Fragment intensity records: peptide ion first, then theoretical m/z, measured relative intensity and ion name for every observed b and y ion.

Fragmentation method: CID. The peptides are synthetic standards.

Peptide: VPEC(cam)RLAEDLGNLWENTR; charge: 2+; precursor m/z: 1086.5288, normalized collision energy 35
326.1711 = 1 <b3+>,
390.2096 = 4 <y3+>,
486.2017 = 1 <b4+>,
519.2521 = 2 <y4+>,
592.2924 = 1 <b10++>,
609.2991 = 1 <y10++>,
620.8032 = 1 <b11++>,
642.3028 = 3 <b5+>,
677.8246 = 1 <b12++>,
705.3315 = 5 <y5+>,
709.3389 = 1 <y12++>,
734.3666 = 1 <b13++>,
755.3868 = 2 <b6+>,
818.4155 = 3 <y6+>,
826.4240 = 2 <b7+>,
827.4063 = 2 <b14++>,
843.9315 = 3 <y14++>,
891.9276 = 1 <b15++>,
923.9468 = 53 <y15++>,
932.4584 = 3 <y7+>,
948.9491 = 1 <b16++>,
955.4666 = 17 <b8+>,
988.4681 = 11 <y16++>,
989.4799 = 7 <y8+>,
999.4729 = 2 <b17++>,
1036.9945 = 3 <y17++>,
1070.4935 = 78 <b9+>,
1102.5640 = 100 <y9+>,
1183.5776 = 3 <b10+>,
1217.5909 = 19 <y10+>,
1240.5990 = 1 <b11+>,
1346.6335 = 5 <y11+>,
1354.6420 = 4 <b12+>,
1417.6707 = 7 <y12+>,
1467.7261 = 6 <b13+>,
1530.7546 = 8 <y13+>,
1653.8053 = 3 <b14+>,
1782.8479 = 10 <b15+>,
1896.8909 = 1 <b16+>,
1997.9386 = 2 <b17+>

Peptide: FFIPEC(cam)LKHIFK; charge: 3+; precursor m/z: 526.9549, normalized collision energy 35
204.1363 = 1 <y3++>,
272.6657 = 1 <y4++>,
294.1812 = 1 <y2+>,
295.1441 = 28 <b2+>,
393.2552 = 1 <y6++>,
407.2653 = 1 <y3+>,
408.2282 = 8 <b3+>,
473.2706 = 1 <y7++>,
505.2809 = 1 <b4+>,
518.2703 = 3 <b8++>,
537.7919 = 1 <y8++>,
544.3242 = 1 <y4+>,
586.3182 = 44 <y9++>,
586.7997 = 68 <b9++>,
634.3235 = 4 <b5+>,
642.8603 = 100 <y10++>,
643.3417 = 100 <b10++>,
672.4191 = 1 <y5+>,
716.3945 = 15 <y11++>,
716.8759 = 15 <b11++>,
785.5032 = 1 <y6+>,
794.3542 = 1 <b6+>,
907.4382 = 1 <b7+>,
945.5339 = 1 <y7+>,
1035.5332 = 1 <b8+>,
1074.5764 = 1 <y8+>,
1171.6293 = 1 <y9+>,
1172.5922 = 1 <b9+>,
1285.6761 = 1 <b10+>

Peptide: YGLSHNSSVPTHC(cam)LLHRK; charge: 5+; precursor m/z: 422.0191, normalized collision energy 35
147.1128 = 8 <y1+>,
152.1106 = 1 <y2++>,
185.1238 = 1 <y4+++>,
221.0921 = 13 <b2+>,
222.8185 = 1 <y5+++>,
276.1620 = 1 <y6+++>,
277.1821 = 1 <y4++>,
279.6372 = 9 <b5++>,
303.2139 = 2 <y2+>,
321.8484 = 5 <y7+++>,
333.7241 = 4 <y5++>,
334.1761 = 4 <b3+>,
336.6586 = 5 <b6++>,
355.5309 = 2 <y8+++>,
380.1747 = 1 <b7++>,
387.8818 = 100 <y9+++>,
413.7394 = 15 <y6++>,
440.2728 = 9 <y3+>,
449.9153 = 4 <y11+++>,
478.9260 = 5 <y12+++>,
480.8824 = 2 <b13+++>,
482.2689 = 80 <y7++>,
516.9403 = 3 <y13+++>,
518.5770 = 4 <b14+++>,
532.7927 = 7 <y8++>,
553.3569 = 2 <y4+>,
556.2717 = 1 <b15+++>,
558.2671 = 2 <b5+>,
562.6266 = 2 <y14+++>,
572.2751 = 25 <b11++>,
581.3191 = 100 <y9++>,
591.6373 = 29 <y15+++>,
601.9580 = 1 <b16+++>,
629.3320 = 1 <y16+++>,
630.8533 = 7 <y10++>,
640.8046 = 1 <b12++>,
648.3391 = 1 <y17+++>,
653.9917 = 1 <b17+++>,
666.4410 = 3 <y5+>,
672.3100 = 1 <b6+>,
674.3693 = 7 <y11++>,
717.8854 = 1 <y12++>,
720.8199 = 1 <b13++>,
774.9068 = 2 <y13++>,
777.3619 = 1 <b14++>,
826.4716 = 1 <y6+>,
843.4363 = 1 <y14++>,
846.3741 = 1 <b8+>,
902.4334 = 1 <b16++>,
945.4424 = 1 <b9+>,
963.5305 = 1 <y7+>,
1161.6310 = 1 <y9+>

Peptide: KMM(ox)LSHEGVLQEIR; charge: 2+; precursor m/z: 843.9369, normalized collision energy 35
260.1427 = 1 <b2+>,
288.2030 = 25 <y2+>,
407.1781 = 2 <b3+>,
417.2456 = 7 <y3+>,
437.2015 = 2 <b7++>,
465.7122 = 1 <b8++>,
472.2640 = 3 <y8++>,
515.2465 = 2 <b9++>,
520.2622 = 5 <b4+>,
540.7935 = 1 <y9++>,
545.3042 = 16 <y4+>,
584.3094 = 10 <y10++>,
607.2942 = 8 <b5+>,
635.8177 = 3 <b11++>,
640.8515 = 6 <y11++>,
658.3882 = 32 <y5+>,
700.3391 = 6 <b12++>,
714.3692 = 31 <y12++>,
744.3531 = 16 <b6+>,
756.8811 = 8 <b13++>,
757.4567 = 14 <y6+>,
779.8895 = 100 <y13++>,
814.4781 = 85 <y7+>,
873.3958 = 21 <b7+>,
930.4172 = 3 <b8+>,
943.5208 = 41 <y8+>,
1029.4856 = 9 <b9+>,
1080.5796 = 51 <y9+>,
1142.5697 = 7 <b10+>,
1167.6117 = 40 <y10+>,
1270.6283 = 7 <b11+>,
1280.6957 = 15 <y11+>,
1399.6708 = 15 <b12+>,
1427.7311 = 4 <y12+>,
1512.7549 = 9 <b13+>,
1558.7716 = 1 <y13+>

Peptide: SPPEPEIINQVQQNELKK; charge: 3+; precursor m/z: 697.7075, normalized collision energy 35
259.1708 = 1 <y4++>,
275.2078 = 1 <y2+>,
282.1448 = 1 <b3+>,
316.1923 = 1 <y5++>,
380.2216 = 1 <y6++>,
388.2918 = 1 <y3+>,
411.1874 = 3 <b4+>,
444.2509 = 1 <y7++>,
508.2402 = 1 <b5+>,
517.3344 = 1 <y4+>,
631.3774 = 1 <y5+>,
637.2828 = 6 <b6+>,
671.3779 = 1 <y11++>,
727.9199 = 1 <y12++>,
750.3668 = 1 <b7+>,
759.4359 = 1 <y6+>,
840.9676 = 27 <y14++>,
863.4509 = 1 <b8+>,
887.4945 = 1 <y7+>,
905.4889 = 6 <y15++>,
954.0153 = 100 <y16++>,
973.0049 = 1 <b17++>,
977.4938 = 1 <b9+>,
986.5629 = 1 <y8+>,
1002.5416 = 1 <y17++>,
1105.5524 = 1 <b10+>,
1114.6215 = 1 <y9+>,
1204.6208 = 1 <b11+>,
1228.6644 = 1 <y10+>,
1332.6794 = 1 <b12+>,
1341.7485 = 1 <y11+>,
1454.8325 = 1 <y12+>

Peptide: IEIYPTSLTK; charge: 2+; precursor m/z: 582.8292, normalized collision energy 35
243.1339 = 71 <b2+>,
248.1605 = 1 <y2+>,
356.2180 = 28 <b3+>,
361.2445 = 1 <y3+>,
405.2238 = 1 <y7++>,
448.2766 = 1 <y4+>,
519.2813 = 21 <b4+>,
526.2871 = 1 <y9++>,
549.3243 = 2 <y5+>,
616.3341 = 1 <b5+>,
646.3770 = 92 <y6+>,
717.3818 = 1 <b6+>,
804.4138 = 1 <b7+>,
809.4404 = 82 <y7+>,
917.4979 = 2 <b8+>,
922.5244 = 100 <y8+>,
1018.5455 = 2 <b9+>,
1051.5670 = 7 <y9+>

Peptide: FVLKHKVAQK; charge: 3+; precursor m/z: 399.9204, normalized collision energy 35
138.0893 = 1 <y2++>,
147.1128 = 1 <y1+>,
223.1421 = 1 <y4++>,
244.6652 = 1 <b4++>,
247.1441 = 10 <b2+>,
275.1714 = 1 <y2+>,
287.1896 = 4 <y5++>,
313.1947 = 1 <b5++>,
346.2085 = 6 <y3+>,
355.7190 = 12 <y6++>,
360.2282 = 1 <b3+>,
377.2421 = 9 <b6++>,
419.7665 = 4 <y7++>,
426.7763 = 5 <b7++>,
445.2769 = 9 <y4+>,
462.2949 = 1 <b8++>,
476.3085 = 100 <y8++>,
488.3231 = 1 <b4+>,
525.8428 = 10 <y9++>,
526.3242 = 17 <b9++>,
573.3719 = 3 <y5+>,
625.3820 = 1 <b5+>,
710.4308 = 7 <y6+>,
753.4770 = 1 <b6+>,
838.5258 = 1 <y7+>,
852.5454 = 1 <b7+>,
923.5825 = 1 <b8+>,
951.6098 = 1 <y8+>

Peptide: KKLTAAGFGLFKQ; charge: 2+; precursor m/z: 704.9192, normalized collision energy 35
257.1972 = 3 <b2+>,
275.1714 = 4 <y2+>,
307.2052 = 1 <b6++>,
335.7159 = 1 <b7++>,
370.2105 = 2 <y6++>,
370.2813 = 2 <b3+>,
409.2502 = 1 <b8++>,
422.2398 = 4 <y3+>,
434.2398 = 1 <y8++>,
437.7609 = 1 <b9++>,
471.3289 = 3 <b4+>,
494.3029 = 1 <b10++>,
520.2822 = 1 <y10++>,
535.3239 = 3 <y4+>,
542.3661 = 7 <b5+>,
567.8372 = 13 <b11++>,
592.3453 = 6 <y5+>,
613.4032 = 9 <b6+>,
631.8846 = 100 <b12++>,
640.8717 = 34 <y12++>,
670.4246 = 5 <b7+>,
739.4138 = 2 <y6+>,
796.4352 = 12 <y7+>,
817.4930 = 7 <b8+>,
867.4723 = 10 <y8+>,
874.5145 = 4 <b9+>,
938.5094 = 10 <y9+>,
987.5986 = 18 <b10+>,
1039.5571 = 11 <y10+>,
1134.6670 = 31 <b11+>,
1152.6411 = 15 <y11+>,
1262.7620 = 13 <b12+>,
1280.7361 = 3 <y12+>

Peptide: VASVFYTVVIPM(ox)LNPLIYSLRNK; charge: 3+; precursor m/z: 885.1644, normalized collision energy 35
258.1448 = 1 <b3+>,
261.1557 = 1 <y2+>,
265.6741 = 1 <y4++>,
357.2133 = 1 <b4+>,
417.2568 = 1 <y3+>,
447.2638 = 1 <y7++>,
504.2816 = 2 <b5+>,
530.3409 = 1 <y4+>,
552.3322 = 1 <y9++>,
609.3537 = 3 <y10++>,
617.3729 = 4 <y5+>,
667.3450 = 4 <b6+>,
739.4134 = 3 <y12++>,
768.3926 = 4 <b7+>,
780.4363 = 7 <y6+>,
787.9398 = 100 <y13++>,
844.4818 = 45 <y14++>,
867.4611 = 32 <b8+>,
893.5203 = 8 <y7+>,
894.0161 = 8 <y15++>,
943.5502 = 24 <y16++>,
966.5295 = 3 <b9+>,
994.0741 = 36 <y17++>,
1006.6044 = 2 <y8+>,
1075.6057 = 34 <y18++>,
1079.6135 = 8 <b10+>,
1103.6571 = 6 <y9+>,
1149.1399 = 35 <y19++>,
1176.6664 = 1 <b11+>,
1197.1687 = 4 <b21++>,
1198.6742 = 4 <y20++>,
1217.7001 = 3 <y10+>,
1242.1902 = 8 <y21++>,
1277.7087 = 2 <y22++>,
1323.7018 = 1 <b12+>,
1330.7842 = 1 <y11+>,
1477.8196 = 1 <y12+>,
1550.8287 = 1 <b14+>,
1574.8723 = 1 <y13+>,
1647.8815 = 1 <b15+>,
1760.9656 = 1 <b16+>,
1987.1409 = 1 <y17+>

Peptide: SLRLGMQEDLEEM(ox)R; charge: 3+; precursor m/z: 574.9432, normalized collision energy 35
175.1190 = 5 <y1+>,
179.1159 = 1 <b3++>,
201.1234 = 8 <b2+>,
226.1021 = 7 <y3++>,
264.1686 = 1 <b5++>,
290.6234 = 5 <y4++>,
322.1544 = 16 <y2+>,
329.6889 = 5 <b6++>,
347.1654 = 10 <y5++>,
357.2245 = 8 <b3+>,
393.7182 = 17 <b7++>,
404.6789 = 5 <y6++>,
451.1969 = 49 <y3+>,
458.2395 = 40 <b8++>,
469.2002 = 14 <y7++>,
470.3085 = 12 <b4+>,
515.7529 = 100 <b9++>,
527.3300 = 7 <b5+>,
533.2295 = 15 <y8++>,
580.2396 = 21 <y4+>,
598.7498 = 5 <y9++>,
627.2605 = 3 <y10++>,
636.8163 = 55 <b11++>,
658.3705 = 15 <b6+>,
683.8025 = 8 <y11++>,
693.3236 = 31 <y5+>,
701.3376 = 17 <b12++>,
761.8531 = 12 <y12++>,
774.8553 = 16 <b13++>,
786.4291 = 11 <b7+>,
808.3505 = 30 <y6+>,
818.3951 = 3 <y13++>,
915.4717 = 7 <b8+>,
937.3931 = 23 <y7+>,
1030.4987 = 9 <b9+>,
1065.4517 = 1 <y8+>,
1143.5826 = 2 <b10+>,
1196.4922 = 1 <y9+>

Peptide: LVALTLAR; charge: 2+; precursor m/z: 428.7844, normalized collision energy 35
175.1190 = 1 <y1+>,
213.1598 = 36 <b2+>,
230.6475 = 1 <y4++>,
246.1561 = 4 <y2+>,
284.1969 = 10 <b3+>,
287.1896 = 1 <y5++>,
322.7081 = 1 <y6++>,
359.2401 = 7 <y3+>,
372.2423 = 1 <y7++>,
397.2809 = 10 <b4+>,
460.2878 = 22 <y4+>,
498.3286 = 4 <b5+>,
573.3719 = 13 <y5+>,
611.4127 = 2 <b6+>,
644.4090 = 100 <y6+>,
682.4498 = 1 <b7+>,
743.4774 = 2 <y7+>

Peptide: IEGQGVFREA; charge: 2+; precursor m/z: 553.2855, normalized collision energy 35
219.0975 = 2 <y2+>,
243.1339 = 45 <b2+>,
300.1554 = 7 <b3+>,
311.1714 = 1 <y5++>,
375.1987 = 25 <y3+>,
403.7114 = 2 <y7++>,
428.2140 = 17 <b4+>,
432.2221 = 11 <y8++>,
444.2403 = 3 <b8++>,
485.2354 = 4 <b5+>,
496.7434 = 11 <y9++>,
508.7616 = 50 <b9++>,
522.2671 = 76 <y4+>,
584.3038 = 16 <b6+>,
621.3355 = 12 <y5+>,
678.3569 = 63 <y6+>,
731.3723 = 5 <b7+>,
806.4155 = 9 <y7+>,
863.4370 = 100 <y8+>,
887.4734 = 14 <b8+>,
992.4796 = 7 <y9+>,
1016.5160 = 1 <b9+>

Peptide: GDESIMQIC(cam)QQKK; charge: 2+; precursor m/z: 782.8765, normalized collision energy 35
275.2078 = 4 <y2+>,
302.0983 = 2 <b3+>,
389.1303 = 6 <b4+>,
403.2664 = 5 <y3+>,
502.2144 = 10 <b5+>,
531.3250 = 10 <y4+>,
532.2730 = 13 <y8++>,
588.8150 = 14 <y9++>,
632.3311 = 34 <y10++>,
633.2549 = 11 <b6+>,
691.3556 = 69 <y5+>,
696.8524 = 100 <y11++>,
709.8238 = 7 <b12++>,
754.3658 = 14 <y12++>,
761.3134 = 17 <b7+>,
804.4396 = 45 <y6+>,
874.3975 = 10 <b8+>,
932.4982 = 49 <y7+>,
1034.4281 = 4 <b9+>,
1063.5387 = 87 <y8+>,
1162.4867 = 3 <b10+>,
1176.6228 = 10 <y9+>,
1263.6548 = 6 <y10+>,
1290.5453 = 7 <b11+>,
1392.6974 = 1 <y11+>,
1418.6403 = 8 <b12+>